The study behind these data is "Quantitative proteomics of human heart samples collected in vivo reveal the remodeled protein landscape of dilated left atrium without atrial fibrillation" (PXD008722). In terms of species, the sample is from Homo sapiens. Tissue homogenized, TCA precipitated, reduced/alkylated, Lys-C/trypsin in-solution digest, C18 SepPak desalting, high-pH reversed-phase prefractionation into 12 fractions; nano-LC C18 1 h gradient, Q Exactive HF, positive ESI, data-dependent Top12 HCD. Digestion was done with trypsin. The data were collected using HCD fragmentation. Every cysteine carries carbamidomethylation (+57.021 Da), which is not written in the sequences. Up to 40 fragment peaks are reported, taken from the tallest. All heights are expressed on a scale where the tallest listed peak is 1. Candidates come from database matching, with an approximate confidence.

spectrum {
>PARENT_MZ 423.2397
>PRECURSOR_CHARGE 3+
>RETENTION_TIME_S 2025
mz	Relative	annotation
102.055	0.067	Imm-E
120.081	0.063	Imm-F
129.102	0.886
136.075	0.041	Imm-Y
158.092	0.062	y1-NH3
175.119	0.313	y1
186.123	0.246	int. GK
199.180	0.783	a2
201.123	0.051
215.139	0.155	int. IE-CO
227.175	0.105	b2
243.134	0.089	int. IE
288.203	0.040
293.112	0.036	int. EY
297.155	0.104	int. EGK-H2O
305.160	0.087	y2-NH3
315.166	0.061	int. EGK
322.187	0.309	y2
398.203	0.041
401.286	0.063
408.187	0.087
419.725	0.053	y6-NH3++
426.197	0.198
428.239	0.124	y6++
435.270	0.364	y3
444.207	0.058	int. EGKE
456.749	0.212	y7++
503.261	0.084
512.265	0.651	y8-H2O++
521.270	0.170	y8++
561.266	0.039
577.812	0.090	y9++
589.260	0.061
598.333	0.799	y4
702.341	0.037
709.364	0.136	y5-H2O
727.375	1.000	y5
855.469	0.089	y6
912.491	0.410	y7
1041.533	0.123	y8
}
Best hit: LIEGKEYLFR, probability 99%
Chemical formula: C60H94N14O16 | Error: +0.0 ppm | Bonds covered: 9 of 9 | Source protein: Titin (TTN, Q8WZ42) | Residues: 15794-15803 | Precursor neutral mass: 1266.697 Da | Order not fixed by the main ion series: none